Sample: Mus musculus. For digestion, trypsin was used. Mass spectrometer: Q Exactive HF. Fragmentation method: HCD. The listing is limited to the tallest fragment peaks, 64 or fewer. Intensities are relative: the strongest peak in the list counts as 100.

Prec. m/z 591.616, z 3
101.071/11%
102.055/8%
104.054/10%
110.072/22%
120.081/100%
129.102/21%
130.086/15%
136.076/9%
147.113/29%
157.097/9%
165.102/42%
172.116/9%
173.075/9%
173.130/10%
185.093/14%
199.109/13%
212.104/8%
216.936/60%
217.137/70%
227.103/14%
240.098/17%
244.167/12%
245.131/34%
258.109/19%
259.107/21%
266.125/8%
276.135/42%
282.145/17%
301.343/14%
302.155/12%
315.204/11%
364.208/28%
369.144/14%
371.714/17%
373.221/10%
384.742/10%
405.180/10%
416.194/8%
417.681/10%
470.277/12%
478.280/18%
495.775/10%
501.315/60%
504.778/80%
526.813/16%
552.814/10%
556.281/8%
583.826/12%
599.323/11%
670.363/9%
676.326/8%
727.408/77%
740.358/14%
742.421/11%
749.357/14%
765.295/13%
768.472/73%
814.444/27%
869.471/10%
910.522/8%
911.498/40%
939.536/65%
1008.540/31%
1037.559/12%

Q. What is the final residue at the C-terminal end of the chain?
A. Lysine, symbol K.

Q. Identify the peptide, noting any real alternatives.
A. FQEQECPPSPEPTRK
Match confidence: 0.99
Other candidates: -

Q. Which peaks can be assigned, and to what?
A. 101.07 (immonium Q), 102.06 (immonium E), 120.08 (immonium F), 129.10 (y1-H2O), 130.09 (y1-NH3), 147.11 (y1), 157.10 (internal-PS-CO), 185.09 (internal-PS), 199.11 (internal-PT), 227.10 (internal-PE), 240.10 (internal-QE-H2O), 258.11 (internal-QE), 259.11 (b2-NH3), 276.14 (b2), 282.15 (internal-PPS), 364.21 (y6++), 405.18 (b3), 495.78 (y9-H2O++), 501.32 (y4), 504.78 (y9++), 556.28 (y10++), 676.33 (y12-NH3++), 727.41 (y6), 740.36 (y13-H2O++), 749.36 (y13++), 765.30 (b6), 814.44 (y7), 911.50 (y8), 1008.54 (y9)
Probable co-eluting peptide: MLGNPSRLPAK, 2+, precursor 592.33. Ions: 245.13 (b2), 302.16 (b3), 315.20 (y3), 416.19 (b4), 768.47 (y7), 869.47 (b8), 939.54 (y9), 1037.56 (b10)